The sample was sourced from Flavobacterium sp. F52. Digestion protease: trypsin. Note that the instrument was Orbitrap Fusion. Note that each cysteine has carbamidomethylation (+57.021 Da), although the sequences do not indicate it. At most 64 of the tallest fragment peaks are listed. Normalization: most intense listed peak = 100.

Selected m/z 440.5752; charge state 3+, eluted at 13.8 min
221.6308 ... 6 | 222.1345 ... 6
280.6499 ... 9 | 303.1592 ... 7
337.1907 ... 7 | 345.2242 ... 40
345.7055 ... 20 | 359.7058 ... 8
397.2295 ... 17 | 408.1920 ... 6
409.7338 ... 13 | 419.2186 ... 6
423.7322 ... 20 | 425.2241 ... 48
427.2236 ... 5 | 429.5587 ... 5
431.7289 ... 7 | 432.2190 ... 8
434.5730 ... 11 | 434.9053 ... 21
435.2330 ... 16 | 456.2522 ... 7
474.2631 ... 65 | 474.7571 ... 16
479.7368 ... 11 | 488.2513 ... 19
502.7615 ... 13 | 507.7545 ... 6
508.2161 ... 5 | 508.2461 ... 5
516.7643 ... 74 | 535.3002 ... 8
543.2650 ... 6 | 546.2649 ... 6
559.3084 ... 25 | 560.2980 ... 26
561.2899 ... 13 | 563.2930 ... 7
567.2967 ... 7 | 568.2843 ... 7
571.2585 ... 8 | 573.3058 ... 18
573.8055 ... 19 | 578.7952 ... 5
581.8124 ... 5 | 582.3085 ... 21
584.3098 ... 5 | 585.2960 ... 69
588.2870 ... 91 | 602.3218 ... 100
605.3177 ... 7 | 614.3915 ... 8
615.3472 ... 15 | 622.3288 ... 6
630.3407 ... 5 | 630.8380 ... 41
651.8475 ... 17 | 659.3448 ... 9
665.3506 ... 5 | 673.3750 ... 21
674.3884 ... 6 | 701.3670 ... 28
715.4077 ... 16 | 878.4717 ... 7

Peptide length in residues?
10 residues.

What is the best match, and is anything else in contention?
RREYIQEGLR, confident, 99%

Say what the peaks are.
602.3218 y5; 588.2870 b4-17; 516.7643 b8^2; 585.2960 y5-17; 474.2631 y4; 425.2241 b3-17; 345.2242 y3; 701.3670 b5-17; 434.9053 parent-17^3; 582.3085 y9^2; 423.7322 b6^2; 488.2513 b7^2; 573.8055 y9-17^2; 573.3058 b9^2; 715.4077 y6; 479.7368 b7-17^2; 434.5730 parent-18^3; 359.7058 b5^2; 303.1592 b4^2; 605.3177 b4; 878.4717 y7; 456.2522 y4-18; 221.6308 b3^2; 507.7545 b8-18^2; 584.3098 y5-18; 508.2461 b8-17^2

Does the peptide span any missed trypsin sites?
Missed cleavage count: 2; located after R1 and R2.

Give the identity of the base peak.
It is y5 at m/z 602.3218: the last 5 residues (QEGLR), charge 1+.

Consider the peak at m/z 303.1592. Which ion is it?
For m/z 303.1592, the assignment is b4^2: the first 4 residues (RREY), charge 2+.